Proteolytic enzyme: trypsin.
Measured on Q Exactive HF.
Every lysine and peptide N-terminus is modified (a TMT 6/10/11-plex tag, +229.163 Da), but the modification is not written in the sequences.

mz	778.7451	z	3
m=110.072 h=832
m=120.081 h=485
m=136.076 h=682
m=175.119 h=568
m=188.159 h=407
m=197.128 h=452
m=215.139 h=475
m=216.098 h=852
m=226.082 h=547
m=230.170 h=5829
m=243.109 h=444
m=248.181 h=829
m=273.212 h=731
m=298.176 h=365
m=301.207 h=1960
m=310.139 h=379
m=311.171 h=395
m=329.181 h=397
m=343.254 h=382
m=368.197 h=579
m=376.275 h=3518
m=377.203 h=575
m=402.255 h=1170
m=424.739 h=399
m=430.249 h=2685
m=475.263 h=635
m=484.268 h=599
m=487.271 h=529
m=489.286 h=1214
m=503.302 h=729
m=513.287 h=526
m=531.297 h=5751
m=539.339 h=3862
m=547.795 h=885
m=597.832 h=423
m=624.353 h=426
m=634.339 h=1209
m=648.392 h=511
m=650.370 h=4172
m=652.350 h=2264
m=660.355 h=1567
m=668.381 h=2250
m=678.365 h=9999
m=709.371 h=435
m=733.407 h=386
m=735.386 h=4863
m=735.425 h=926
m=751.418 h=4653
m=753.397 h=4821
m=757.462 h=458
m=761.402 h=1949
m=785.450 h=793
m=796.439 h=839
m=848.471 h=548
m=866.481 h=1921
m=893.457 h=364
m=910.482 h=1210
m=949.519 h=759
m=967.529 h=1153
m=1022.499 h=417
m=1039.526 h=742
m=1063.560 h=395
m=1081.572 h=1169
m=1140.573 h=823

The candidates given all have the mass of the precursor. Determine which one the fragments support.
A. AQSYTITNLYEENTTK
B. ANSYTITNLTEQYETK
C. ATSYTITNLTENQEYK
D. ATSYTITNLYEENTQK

Option C: ATSYTITNLTENQEYK. Match counts for b and y ions: 2 for A, 2 for B, 15 for C and 12 for D.

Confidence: 99%
Matched peaks:
ion	m/z
imm Y	136.076
internal-TI-H2O	197.128
internal-TI	215.139
internal-TN	216.098
cleaved tag	230.170
internal-NQ	243.109
a(1)	273.212
b(1)	301.207
internal-ITN-H2O	311.171
internal-ITN	329.181
y(1)	376.275
b(2)	402.255
b(3)	489.286
y(2)	539.339
a(4)	624.353
b(4)-H2O	634.339
y(3)-H2O	650.370
b(4)	652.350
y(3)	668.381
b(5)-H2O	735.386
b(5)	753.397
y(4)	796.439
b(6)-H2O	848.471
b(6)	866.481
y(5)-NH3	893.457
y(5)	910.482
b(7)-H2O	949.519
b(7)	967.529
y(6)-NH3	1022.499
y(6)	1039.526
b(8)-H2O	1063.560
b(8)	1081.572
y(7)	1140.573